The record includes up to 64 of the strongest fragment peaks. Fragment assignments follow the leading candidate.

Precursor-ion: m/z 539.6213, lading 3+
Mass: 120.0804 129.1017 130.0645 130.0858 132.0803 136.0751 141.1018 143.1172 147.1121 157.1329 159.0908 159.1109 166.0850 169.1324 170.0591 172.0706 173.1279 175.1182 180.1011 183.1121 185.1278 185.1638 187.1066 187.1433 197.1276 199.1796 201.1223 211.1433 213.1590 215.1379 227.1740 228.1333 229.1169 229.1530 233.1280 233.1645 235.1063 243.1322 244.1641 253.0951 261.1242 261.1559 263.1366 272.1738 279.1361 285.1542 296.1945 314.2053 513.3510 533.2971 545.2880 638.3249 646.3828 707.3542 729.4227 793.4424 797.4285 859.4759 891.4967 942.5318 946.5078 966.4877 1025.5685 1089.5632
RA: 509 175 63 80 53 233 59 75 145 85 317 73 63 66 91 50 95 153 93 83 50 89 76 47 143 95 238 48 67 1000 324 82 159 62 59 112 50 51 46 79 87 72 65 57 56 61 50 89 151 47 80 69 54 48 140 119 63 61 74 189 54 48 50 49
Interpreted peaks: W immonium = 159.0908, a2 = 201.1223, y9 = 942.5318, b2 = 229.1169, y1 = 175.1182, y4 = 513.3510, y6 = 729.4227, a3 = 314.2053, y10++ = 545.2880, y11++ = 638.3249, y10-CH4SO = 1025.5685, y10 = 1089.5632
Putative IDs: {"IDIWM[Oxidation]GGVSEPLKR": "99%"}
Formula: C72H117N19O21S | Explained intensity: 23% | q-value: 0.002 | Precursor neutral mass: 1615.842 Da

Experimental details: Biological source: Homo sapiens. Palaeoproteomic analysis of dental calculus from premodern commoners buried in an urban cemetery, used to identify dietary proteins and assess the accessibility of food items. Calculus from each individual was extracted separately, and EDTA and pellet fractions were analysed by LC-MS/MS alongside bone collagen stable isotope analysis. Experimental condition: material: dental calculus (archaeological). Proteins were proteolysed with trypsin. Tandem mass spectra were obtained on Q Exactive Plus by means of HCD fragmentation.